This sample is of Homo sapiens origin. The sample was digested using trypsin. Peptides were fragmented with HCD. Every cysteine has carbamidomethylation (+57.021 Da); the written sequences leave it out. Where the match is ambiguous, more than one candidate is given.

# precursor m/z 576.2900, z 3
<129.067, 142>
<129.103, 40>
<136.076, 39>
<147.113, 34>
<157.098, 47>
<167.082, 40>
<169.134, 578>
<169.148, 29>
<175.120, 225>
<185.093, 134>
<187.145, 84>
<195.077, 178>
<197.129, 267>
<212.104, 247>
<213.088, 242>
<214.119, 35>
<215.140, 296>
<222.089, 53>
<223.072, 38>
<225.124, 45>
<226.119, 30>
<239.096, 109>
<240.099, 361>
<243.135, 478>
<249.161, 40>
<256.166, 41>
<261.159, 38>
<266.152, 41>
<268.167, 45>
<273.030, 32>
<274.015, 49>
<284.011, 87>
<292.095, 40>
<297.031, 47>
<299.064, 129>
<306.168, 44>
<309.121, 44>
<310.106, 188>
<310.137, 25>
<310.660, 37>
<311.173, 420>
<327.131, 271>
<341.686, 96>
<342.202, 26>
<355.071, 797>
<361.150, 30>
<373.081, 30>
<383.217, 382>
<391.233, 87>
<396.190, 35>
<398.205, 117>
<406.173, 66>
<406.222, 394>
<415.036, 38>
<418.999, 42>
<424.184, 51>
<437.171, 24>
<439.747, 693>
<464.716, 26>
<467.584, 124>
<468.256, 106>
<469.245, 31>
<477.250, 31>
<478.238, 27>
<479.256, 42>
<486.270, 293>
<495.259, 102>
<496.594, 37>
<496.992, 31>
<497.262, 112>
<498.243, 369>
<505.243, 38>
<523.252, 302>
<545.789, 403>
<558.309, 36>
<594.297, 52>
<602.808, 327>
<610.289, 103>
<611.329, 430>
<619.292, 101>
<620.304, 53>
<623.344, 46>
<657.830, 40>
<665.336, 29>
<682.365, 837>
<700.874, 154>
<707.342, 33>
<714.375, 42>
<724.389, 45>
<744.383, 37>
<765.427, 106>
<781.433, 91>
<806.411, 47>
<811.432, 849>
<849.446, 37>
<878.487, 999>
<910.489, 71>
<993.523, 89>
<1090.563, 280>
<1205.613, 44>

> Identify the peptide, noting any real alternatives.
[-17.0265]-QQSPVNPDPVALDAHR [confident, 99%]

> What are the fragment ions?
ion	m/z
internal SP-CO	157.098
internal SP-H2O	167.082
internal PV-CO	169.134
y1	175.120
internal SP	185.093
internal PV	197.129
a2	212.104
internal PD	213.088
internal VN	214.119
b2-H2O	222.089
b2-NH3	223.072
b2	240.099
internal PVA	268.167
y5++	306.168
b3-H2O	309.121
b3-NH3	310.106
internal PVN	311.173
b3	327.131
y6++	341.686
y3	383.217
a4	396.190
internal SPVN	398.205
b4-H2O	406.173
b4	424.184
y8++	439.747
y13+++	467.584
a5	495.259
y14+++	496.594
y9++	497.262
y4	498.243
b5-H2O	505.243
b5	523.252
y10++	545.789
y5-NH3	594.297
y11++	602.808
y5	611.329
internal PVNPDP	620.304
y6-NH3	665.336
y6	682.365
y13++	700.874
y14++	744.383
y7	781.433
y8	878.487
y9	993.523
y10	1090.563